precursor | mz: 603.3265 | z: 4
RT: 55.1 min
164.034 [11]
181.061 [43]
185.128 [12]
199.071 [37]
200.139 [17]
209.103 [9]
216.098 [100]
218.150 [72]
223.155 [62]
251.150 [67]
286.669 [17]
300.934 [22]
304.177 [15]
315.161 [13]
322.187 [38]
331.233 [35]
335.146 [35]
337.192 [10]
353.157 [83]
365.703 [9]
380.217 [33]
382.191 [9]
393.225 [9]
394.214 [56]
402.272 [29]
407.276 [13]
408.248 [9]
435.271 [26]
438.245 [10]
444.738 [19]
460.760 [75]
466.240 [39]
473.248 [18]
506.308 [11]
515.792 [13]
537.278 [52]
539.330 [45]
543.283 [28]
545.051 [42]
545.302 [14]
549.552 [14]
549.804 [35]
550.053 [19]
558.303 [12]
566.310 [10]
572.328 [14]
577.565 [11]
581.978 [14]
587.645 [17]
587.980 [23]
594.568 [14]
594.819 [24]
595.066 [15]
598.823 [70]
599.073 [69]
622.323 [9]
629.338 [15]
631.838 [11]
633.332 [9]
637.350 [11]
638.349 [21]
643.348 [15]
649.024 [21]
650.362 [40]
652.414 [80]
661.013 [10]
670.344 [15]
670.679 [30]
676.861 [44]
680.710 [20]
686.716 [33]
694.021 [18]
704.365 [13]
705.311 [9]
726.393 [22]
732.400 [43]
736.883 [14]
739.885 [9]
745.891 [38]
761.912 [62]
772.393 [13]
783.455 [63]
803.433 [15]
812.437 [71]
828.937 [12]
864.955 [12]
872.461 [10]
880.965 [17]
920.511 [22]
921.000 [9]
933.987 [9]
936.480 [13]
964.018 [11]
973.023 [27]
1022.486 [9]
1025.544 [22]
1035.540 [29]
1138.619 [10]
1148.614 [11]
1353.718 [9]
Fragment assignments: 216.10 [b2], 353.16 [b3], 652.41 [y6], 460.76 [y8²⁺], 218.15 [y2], 812.44 [y15²⁺], 598.82 [precursor-H2O⁴⁺], 599.07 [precursor-NH3⁴⁺], 251.15 [internal HI], 783.46 [y7], 223.16 [internal HI-CO], 761.91 [y14²⁺], 394.21 [b7²⁺], 537.28 [b5], 539.33 [y5], 676.86 [y12²⁺], 732.40 [y20³⁺], 650.36 [b6], 466.24 [b4], 745.89 [b14²⁺], 322.19 [internal HIA], 199.07 [b2-NH3], 335.15 [b3-H2O], 331.23 [y3], 549.80 [y20⁴⁺+i], 686.72 [y19³⁺], 670.68 [b18³⁺+i], 402.27 [y4], 1035.54 [y9], 543.28 [b15³⁺], 973.02 [y18²⁺], 435.27 [internal HIAI], 587.98 [y16³⁺+i], 920.51 [y8], 649.02 [y18³⁺], 444.74 [b8²⁺], 550.05 [y20⁴⁺+2i], 473.25 [b9²⁺], 694.02 [b19³⁺], 880.97 [y16²⁺], 587.65 [y16³⁺], 200.14 [y2-H2O], 670.34 [b18³⁺], 803.43 [y15-H2O²⁺], 549.55 [y20⁴⁺], 736.88 [b14-H2O²⁺], 936.48 [b17²⁺], 558.30 [b11²⁺], 185.13 [internal IA], 1148.61 [y10], 964.02 [y18-H2O²⁺], 631.84 [b12²⁺], 872.46 [y16-NH3²⁺], 438.25 [a4], 382.19 [internal HML], 633.33 [b6-NH3], 393.23 [internal HALA], 209.10 [internal HA]
Possible identities:
- SQHIAIHTGIGFLDHMLHALAK (0.99)
Modified residues: none | Elemental formula: C109H172N32O28S | Calculated monoisotopic mass: 2409.2740 Da | Error: +1.2 ppm | Intensity explained: 76% | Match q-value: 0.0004 | Order not fixed by the main ion series: S1-Q2, A21-K22

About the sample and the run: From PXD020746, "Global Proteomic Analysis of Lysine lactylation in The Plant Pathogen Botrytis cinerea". Recorded for this sample: organism: Botrytis cinerea; strain: B05.10; material: mycelium; genotype: wild type; medium: YEPD; extract: anti-lactyllysine enriched tryptic peptides. Proteins were subjected to digestion with trypsin. Acquisition: HCD on Q Exactive HF.